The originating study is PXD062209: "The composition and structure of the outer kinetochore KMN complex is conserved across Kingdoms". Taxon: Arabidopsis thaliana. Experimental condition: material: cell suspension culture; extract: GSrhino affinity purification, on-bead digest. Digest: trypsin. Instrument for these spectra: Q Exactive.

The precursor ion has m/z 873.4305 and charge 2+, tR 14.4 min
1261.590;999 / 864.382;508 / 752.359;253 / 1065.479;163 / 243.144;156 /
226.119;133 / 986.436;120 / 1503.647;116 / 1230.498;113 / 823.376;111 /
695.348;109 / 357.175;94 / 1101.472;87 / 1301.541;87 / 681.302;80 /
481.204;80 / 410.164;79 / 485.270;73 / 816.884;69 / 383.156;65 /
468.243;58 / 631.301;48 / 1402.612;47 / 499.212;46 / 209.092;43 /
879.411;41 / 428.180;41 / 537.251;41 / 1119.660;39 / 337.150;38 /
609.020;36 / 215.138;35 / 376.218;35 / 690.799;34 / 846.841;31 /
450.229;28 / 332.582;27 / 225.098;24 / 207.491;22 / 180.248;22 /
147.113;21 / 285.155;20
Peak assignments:
147.113 y1 +K
376.218 y3 +TQ
879.411 y8
1065.479 y10 +GE
1261.590 y12 +PV
631.301 y12²⁺
695.348 y13²⁺ +K
752.359 y14²⁺ +N
816.884 y15²⁺ +E
357.175 b3 +LEN
485.270 b4 +K
468.243 b4-NH3
215.138 a2
243.144 internal-NK
Leading candidate: LENKPVGEEASSETQK - secure
Modified residues: none
Elemental formula: C72H120N20O30
Explained intensity: 50%
Bonds covered: 8 of 15
Measured neutral mass: 1744.846 Da
Probably co-isolated: QNTTAEDYAAGSSESSK (2+, m/z 873.38): y5 537.251, y7 681.302, y9 823.376, y10 986.436, y11 1101.472, y13 1301.541, y15 1503.647